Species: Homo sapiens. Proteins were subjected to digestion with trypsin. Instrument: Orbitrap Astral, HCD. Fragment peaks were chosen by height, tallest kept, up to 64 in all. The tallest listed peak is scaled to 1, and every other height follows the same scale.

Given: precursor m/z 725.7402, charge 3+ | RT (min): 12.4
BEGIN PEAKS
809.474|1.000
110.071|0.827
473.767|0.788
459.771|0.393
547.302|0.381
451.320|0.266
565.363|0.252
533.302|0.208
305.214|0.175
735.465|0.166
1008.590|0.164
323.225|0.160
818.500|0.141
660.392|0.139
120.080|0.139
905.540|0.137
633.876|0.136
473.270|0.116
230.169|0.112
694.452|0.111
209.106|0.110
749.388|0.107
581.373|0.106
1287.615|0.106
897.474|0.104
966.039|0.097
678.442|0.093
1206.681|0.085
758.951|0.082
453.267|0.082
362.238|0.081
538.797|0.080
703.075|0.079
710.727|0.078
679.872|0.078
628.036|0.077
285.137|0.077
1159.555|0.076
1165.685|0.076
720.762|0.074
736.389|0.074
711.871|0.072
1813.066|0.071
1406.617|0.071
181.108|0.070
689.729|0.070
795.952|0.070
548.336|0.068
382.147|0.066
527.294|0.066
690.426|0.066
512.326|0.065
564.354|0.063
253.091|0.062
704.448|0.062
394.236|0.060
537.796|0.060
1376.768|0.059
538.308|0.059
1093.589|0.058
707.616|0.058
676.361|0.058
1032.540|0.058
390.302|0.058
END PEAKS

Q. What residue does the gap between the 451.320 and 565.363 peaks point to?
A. The two peaks differ by 114.043; this matches asparagine (N), residue mass 114.043.

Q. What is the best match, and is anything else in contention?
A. [TMTpro]-YLLDHFLSM[Oxidation]GINK[TMTpro]
Posterior probability: 0.99

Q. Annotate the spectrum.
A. 110.071: H immonium, 120.080: F immonium, 253.091: internal-DH, 305.214: cleaved tag, 451.320: y1+, 473.767: b5++, 533.302: y7-NH3++, 538.308: b6-H2O++, 547.302: b6++, 548.336: y2-NH3+, 565.363: y2+, 678.442: y3+, 694.452: b3+, 711.871: b9-H2O++, 735.465: y4+, 749.388: b10++, 809.474: b4+, 818.500: y5-CH4SO+, 905.540: y6-CH4SO+, 1093.589: b6+, 1165.685: y8-CH4SO+, 1206.681: b7+